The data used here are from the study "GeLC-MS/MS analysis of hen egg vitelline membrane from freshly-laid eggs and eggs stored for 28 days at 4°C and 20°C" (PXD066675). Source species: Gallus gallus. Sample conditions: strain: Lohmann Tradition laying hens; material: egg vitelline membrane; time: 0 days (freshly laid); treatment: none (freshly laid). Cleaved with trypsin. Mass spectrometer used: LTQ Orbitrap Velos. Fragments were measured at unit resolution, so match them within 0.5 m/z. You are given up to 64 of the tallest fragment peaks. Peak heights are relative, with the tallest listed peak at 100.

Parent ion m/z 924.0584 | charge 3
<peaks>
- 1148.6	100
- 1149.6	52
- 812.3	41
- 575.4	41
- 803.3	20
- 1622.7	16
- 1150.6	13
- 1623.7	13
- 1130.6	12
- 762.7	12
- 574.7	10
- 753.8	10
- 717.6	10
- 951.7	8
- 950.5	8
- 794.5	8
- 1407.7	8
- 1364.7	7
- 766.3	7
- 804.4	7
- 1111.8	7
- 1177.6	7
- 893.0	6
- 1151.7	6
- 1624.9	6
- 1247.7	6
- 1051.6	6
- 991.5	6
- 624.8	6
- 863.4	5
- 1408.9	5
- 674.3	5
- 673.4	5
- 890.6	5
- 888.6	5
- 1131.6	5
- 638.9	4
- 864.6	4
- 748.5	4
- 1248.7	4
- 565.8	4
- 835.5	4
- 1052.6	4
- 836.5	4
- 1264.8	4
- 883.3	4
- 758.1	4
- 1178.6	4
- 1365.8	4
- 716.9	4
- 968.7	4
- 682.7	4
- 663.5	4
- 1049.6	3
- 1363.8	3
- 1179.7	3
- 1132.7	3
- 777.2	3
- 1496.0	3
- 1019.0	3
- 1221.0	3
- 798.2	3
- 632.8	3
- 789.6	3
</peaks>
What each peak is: 663.5 is y6; 835.5 is y8; 950.5 is y9; 1051.6 is y10; 1148.6 is y11; 574.7 is y11(2+); 1247.7 is y12; 1407.7 is y13; 890.6 is y16(2+); 863.4 is b7; 991.5 is b8; 1177.6 is b9; 632.8 is b10(2+); 762.7 is b12(2+); 1622.7 is b13; 812.3 is b13(2+); 968.7 is b16(2+); 1130.6 is y11-H2O; 803.3 is b13-H2O(2+) or b13-NH3(2+); 1052.6 is y10 13C; 1131.6 is y11-H2O 13C; 1149.6 is y11 13C; 1178.6 is b9 13C; 1248.7 is y12 13C; 1408.9 is y13 13C; 1623.7 is b13 13C
What it could be:
1) KSDC(+57.02)GEWQWSVC(+57.02)VPTN(+0.98)GDC(+57.02)GLGTR, probability 0.95
PTMs: carbamidomethylation on C4, carbamidomethylation on C12, deamidation on N16 and carbamidomethylation on C19
Chemical formula: C114H172N34O41S3
Theoretical neutral mass: 2769.1581 Da
Mass error: -1.7 ppm
Backbone bonds with an ion: 11 of 23
Species: Gallus gallus
Measured neutral mass: 2769.153 Da